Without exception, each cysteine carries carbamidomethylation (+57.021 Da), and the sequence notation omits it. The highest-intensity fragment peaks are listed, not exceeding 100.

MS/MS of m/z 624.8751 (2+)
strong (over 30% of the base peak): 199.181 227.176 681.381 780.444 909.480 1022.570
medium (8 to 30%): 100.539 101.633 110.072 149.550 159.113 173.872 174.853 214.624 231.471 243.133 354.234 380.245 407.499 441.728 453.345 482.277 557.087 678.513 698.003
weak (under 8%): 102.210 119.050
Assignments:
* 110.07 = immonium H
* 199.18 = a2
* 227.18 = b2
* 243.13 = int LE
* 482.28 = y4
* 681.38 = y6
* 780.44 = y7
* 909.48 = y8
* 1022.57 = y9
Best candidate: LILEVAQHLGR
Estimated probability: 99%
Theoretical neutral mass: 1247.7350 Da
Error: +0.5 ppm
Intensity explained: 71%
Bond coverage: 5 of 10
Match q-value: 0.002

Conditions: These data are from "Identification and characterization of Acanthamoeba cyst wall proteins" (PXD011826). Taxonomy: Acanthamoeba castellanii str. Neff. Cysts bead-beaten, cyst walls purified on Percoll gradient and membrane filtration, reduced, alkylated, trypsin or chymotrypsin digestion; C18 nanoUPLC, 2-40% ACN gradient 40 or 90 min, Q Exactive or Q Exactive HF, data-dependent. Protease for the digest: trypsin.